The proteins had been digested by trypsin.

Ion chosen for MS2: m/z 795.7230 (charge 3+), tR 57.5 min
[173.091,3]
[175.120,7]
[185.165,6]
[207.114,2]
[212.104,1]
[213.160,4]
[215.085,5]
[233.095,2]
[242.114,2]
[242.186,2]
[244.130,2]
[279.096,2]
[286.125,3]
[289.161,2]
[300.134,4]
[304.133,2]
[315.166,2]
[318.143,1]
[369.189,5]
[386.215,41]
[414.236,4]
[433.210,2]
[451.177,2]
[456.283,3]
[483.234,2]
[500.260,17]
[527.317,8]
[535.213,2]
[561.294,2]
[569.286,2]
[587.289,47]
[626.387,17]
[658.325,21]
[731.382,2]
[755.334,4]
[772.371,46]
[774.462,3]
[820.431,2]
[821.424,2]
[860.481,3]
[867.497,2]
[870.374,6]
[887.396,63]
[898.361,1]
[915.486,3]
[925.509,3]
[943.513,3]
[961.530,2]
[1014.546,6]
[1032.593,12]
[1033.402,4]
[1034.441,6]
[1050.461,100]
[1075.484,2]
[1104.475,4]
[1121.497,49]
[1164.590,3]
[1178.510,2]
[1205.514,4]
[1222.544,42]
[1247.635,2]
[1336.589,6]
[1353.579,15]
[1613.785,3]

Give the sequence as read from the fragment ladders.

For the precursor at m/z 795.7230 in charge state 3+, the neutral mass is 2384.147 Da.

y-ion series, C-terminus onward, starting at 19.018 (water plus a proton):
y1 175.120: +156.102 = R
y2 289.161: +114.041 = N
y3 386.215: +97.054 = P
y4 500.260: +114.045 = N
y5 587.289: +87.029 = S
y6 658.325: +71.036 = A
y7 772.371: +114.046 = N
y8 887.396: +115.025 = D
y9 1050.461: +163.065 = Y
y10 1121.497: +71.036 = A
y11 1222.544: +101.047 = T
y12 1353.579: +131.035 = M
MH+ exceeds the last y ion by 1031.58, corresponding to a gap that this step does not resolve

b ladder (N-terminus first), start = proton (1.007):
b2 213.160: +212.153 = a gap that may be L/I + V (this step gives no order)
b4 456.283: +243.123 = a gap that may be D + K, or R + S (this step gives no order)
b5 527.317: +71.034 = A
b6 626.387: +99.070 = V
b8 860.481: +234.094 = a gap that may be A + Y, or F + S, or H + P (this step gives no order)
b9 961.530: +101.049 = T
b 1613.785: +652.255 = a gap that this step does not resolve

The complement of y 1353.579 lies 71.05 from b 961.530: A

Together the steps give [212.153 Da][243.123 Da]AV[234.094 Da]TAMTAYDNASNPNR, with each open stretch written as its mass.

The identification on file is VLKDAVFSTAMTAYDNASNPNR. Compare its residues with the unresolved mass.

The gap of 212.153 is VL, calculated 212.152.
The gap of 243.123 is KD, calculated 243.122.
The gap of 234.094 is FS, calculated 234.100.
Whole peptide: calculated 2384.143 Da, measured 2384.147.

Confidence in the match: firm, 99%
Annotation: 175.120 y1, 289.161 y2, 386.215 y3, 500.260 y4, 587.289 y5, 658.325 y6, 772.371 y7, 887.396 y8, 1050.461 y9, 1121.497 y10, 1222.544 y11, 1353.579 y12, 213.160 b2, 456.283 b4, 527.317 b5, 626.387 b6, 860.481 b8, 961.530 b9, 1613.785 b15, 369.189 y3-17, 483.234 y4-17, 569.286 y5-18, 755.334 y7-17, 870.374 y8-17, 1104.475 y10-17, 1205.514 y11-17, 943.513 b9-18, 1014.546 b10-18, 1247.635 b12-17, 185.165 a2, 173.091 int TA, 212.104 int NP, 215.085 int MT-18, 233.095 int MT, 242.186 int LK, 244.130 int KD, 279.096 int YD, 304.133 int TAM, 315.166 int KDA, 414.236 int KDAV, 433.210 int DAVF